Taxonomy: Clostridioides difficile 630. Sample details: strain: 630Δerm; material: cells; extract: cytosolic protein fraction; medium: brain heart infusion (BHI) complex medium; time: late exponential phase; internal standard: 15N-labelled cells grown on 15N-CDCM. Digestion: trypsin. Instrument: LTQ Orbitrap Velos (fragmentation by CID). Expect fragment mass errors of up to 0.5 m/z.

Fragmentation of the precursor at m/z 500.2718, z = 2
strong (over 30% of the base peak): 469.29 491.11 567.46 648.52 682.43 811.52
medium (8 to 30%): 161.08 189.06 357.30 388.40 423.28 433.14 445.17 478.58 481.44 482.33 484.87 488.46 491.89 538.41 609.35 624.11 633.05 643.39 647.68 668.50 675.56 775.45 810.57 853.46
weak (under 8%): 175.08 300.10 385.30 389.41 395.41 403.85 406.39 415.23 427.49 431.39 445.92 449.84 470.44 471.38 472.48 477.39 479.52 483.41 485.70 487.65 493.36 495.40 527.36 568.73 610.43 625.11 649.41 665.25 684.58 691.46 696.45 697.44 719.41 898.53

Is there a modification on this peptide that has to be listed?
None to report.

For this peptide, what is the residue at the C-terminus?
K = lysine.

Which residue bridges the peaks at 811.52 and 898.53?
It works out to 87.01, which fits serine (S) (residue mass 87.03).

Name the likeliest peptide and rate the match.
TSEDPLPIK, probability 0.99

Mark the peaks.
a2 (161.08), b2 (189.06), b3-H2O (300.10), y3 (357.30), y7++ (406.39), b4-H2O (415.23), b4 (433.14), y8++ (449.84), parent-H2O++ (491.11), y5 (567.46), b6 (643.39), y6 (682.43), y7 (811.52), b8 (853.46), y8 (898.53)

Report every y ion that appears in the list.
y3, y5, y6, y7 and y8.